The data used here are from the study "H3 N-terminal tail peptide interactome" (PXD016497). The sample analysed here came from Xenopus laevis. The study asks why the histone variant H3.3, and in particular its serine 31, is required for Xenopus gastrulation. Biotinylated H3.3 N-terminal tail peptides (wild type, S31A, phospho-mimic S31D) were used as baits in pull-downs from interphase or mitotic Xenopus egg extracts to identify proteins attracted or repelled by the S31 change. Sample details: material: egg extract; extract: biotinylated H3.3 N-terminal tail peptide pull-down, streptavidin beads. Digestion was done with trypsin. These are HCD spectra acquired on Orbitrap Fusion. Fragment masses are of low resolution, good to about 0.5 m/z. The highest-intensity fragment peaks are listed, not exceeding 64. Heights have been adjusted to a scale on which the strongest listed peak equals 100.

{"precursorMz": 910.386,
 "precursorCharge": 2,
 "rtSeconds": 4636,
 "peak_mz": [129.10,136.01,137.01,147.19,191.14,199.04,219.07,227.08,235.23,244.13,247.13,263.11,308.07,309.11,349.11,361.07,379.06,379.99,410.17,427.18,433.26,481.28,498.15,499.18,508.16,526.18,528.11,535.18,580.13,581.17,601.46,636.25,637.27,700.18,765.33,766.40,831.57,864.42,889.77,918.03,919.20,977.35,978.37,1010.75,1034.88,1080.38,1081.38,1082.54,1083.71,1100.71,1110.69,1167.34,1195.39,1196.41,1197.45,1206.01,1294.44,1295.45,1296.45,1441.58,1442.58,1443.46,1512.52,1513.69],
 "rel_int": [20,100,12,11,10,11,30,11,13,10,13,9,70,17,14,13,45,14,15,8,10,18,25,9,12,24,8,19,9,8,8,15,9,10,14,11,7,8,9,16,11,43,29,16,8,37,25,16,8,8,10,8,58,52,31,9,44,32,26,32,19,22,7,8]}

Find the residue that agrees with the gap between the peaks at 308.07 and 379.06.
The separation is 70.99, consistent with alanine (A) at residue mass 71.04.

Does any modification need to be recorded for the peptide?
None to report.

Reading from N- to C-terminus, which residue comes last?
K (lysine).

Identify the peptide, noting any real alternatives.
SGYAFVDCPDETWAMK
P(correct): 99%
Lower-ranked matches: nothing close

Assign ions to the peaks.
349.11	y3 +AMK
535.18	y4 +W
636.25	y5 +T
765.33	y6 +E
977.35	y8 +PD
1080.38	y9 +C
1195.39	y10 +D
1294.44	y11 +V
1441.58	y12 +F
1512.52	y13 +A
308.07	b3 +SGY
379.06	b4 +A
526.18	b5 +F
528.11	b10^2+
129.10	y1-H2O
361.07	b4-H2O
508.16	b5-H2O
1167.34	b11-NH3
498.15	a5
136.01	imm(Y)
379.99	b4 M+1
978.37	y8 M+1
1081.38	y9 M+1
1196.41	y10 M+1
1295.45	y11 M+1
1442.58	y12 M+1
1513.69	y13 M+1

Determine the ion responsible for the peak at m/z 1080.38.
m/z 1080.38 = y9; the last 9 residues (CPDETWAMK), charge 1+.